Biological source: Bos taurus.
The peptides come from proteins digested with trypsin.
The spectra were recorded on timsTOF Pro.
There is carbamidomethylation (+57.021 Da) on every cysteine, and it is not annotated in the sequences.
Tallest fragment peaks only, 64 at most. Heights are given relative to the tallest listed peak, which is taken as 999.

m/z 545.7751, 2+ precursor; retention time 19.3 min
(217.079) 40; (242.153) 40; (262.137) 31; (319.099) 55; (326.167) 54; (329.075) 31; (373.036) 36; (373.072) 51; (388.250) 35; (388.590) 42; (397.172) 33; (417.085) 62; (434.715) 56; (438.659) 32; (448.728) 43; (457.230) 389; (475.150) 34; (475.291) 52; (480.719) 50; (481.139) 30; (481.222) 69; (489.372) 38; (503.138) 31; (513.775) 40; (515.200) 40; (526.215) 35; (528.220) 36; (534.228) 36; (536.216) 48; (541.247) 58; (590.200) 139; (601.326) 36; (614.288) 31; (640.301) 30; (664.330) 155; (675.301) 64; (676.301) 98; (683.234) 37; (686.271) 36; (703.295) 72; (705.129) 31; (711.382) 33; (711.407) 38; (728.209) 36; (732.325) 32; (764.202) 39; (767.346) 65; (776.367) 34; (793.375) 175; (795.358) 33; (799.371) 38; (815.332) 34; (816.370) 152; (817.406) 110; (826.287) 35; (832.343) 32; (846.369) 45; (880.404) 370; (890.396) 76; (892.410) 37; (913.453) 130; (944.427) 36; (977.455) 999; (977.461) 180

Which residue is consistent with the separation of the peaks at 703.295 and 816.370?
They sit 113.075 apart, and that matches leucine or isoleucine (L/I) (residue mass 113.084).

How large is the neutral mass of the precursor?
The m/z less the proton mass (1.00728), all multiplied by 2, is 1089.536 Da.

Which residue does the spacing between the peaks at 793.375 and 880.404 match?
Spacing 87.029 -> serine (S), residue mass 87.032.

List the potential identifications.
  IPSEM[+15.9949]ELQK (very strong)

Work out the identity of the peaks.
{"y3": 388.250, "y8-NH3 2+": 480.719, "p-CH4SO 2+": 513.775, "y5": 664.330, "a6": 675.301, "b6": 703.295, "y6": 793.375, "b7": 816.370, "y7": 880.404, "y8-CH4SO": 913.453, "b8": 944.427, "y8": 977.461}